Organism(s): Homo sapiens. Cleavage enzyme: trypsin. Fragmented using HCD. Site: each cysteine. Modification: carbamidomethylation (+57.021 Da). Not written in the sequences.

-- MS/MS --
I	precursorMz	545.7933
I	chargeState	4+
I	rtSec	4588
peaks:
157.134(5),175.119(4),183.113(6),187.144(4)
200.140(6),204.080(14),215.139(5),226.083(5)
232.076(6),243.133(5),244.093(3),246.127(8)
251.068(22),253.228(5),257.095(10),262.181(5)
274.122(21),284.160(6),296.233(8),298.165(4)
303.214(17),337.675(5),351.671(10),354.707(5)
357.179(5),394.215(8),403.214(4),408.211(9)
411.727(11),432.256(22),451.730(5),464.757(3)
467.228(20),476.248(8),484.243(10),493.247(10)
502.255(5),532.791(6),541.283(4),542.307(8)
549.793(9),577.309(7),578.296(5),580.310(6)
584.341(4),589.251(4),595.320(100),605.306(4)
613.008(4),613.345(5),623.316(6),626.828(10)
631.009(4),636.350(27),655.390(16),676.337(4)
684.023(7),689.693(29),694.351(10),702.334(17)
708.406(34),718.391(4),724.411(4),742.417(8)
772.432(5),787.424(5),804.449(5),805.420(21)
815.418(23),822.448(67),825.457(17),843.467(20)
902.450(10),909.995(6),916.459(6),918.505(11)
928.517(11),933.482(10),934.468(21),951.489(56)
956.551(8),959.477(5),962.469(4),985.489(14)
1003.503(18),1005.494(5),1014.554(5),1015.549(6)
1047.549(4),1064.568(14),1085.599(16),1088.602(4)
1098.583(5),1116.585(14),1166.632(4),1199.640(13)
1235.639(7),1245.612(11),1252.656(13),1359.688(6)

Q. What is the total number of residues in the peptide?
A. Residues: 18.

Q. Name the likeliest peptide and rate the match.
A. ICASNRLISTLENLYERK [99%]

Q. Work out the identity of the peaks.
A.
187.144	TL-28 internal
204.080	CA-28 internal
215.139	TL internal
226.083	EN-18 internal
232.076	CA internal
243.133	LE internal
244.093	EN internal
246.127	a2
274.122	b2
298.165	y4^2+
303.214	y2
351.671	b6^2+
354.707	y5^2+
357.179	LEN internal
403.214	y6-17^2+
408.211	b7^2+
411.727	y6^2+
432.256	y3
464.757	b8^2+
476.248	y7^2+
532.791	y8^2+
549.793	b10-18^2+
577.309	y4-18
578.296	y4-17
595.320	y4
626.828	y10^2+
636.350	y16^3+
689.693	y17^3+
702.334	b6
708.406	y5
787.424	a7
805.420	y6-17
815.418	b7
822.448	y6
909.995	y15-17^2+
918.505	y15^2+
933.482	y7-18
934.468	y7-17
951.489	y7
1047.549	y8-17
1064.568	y8
1098.583	b10-18
1116.585	b10
1235.639	y10-17
1252.656	y10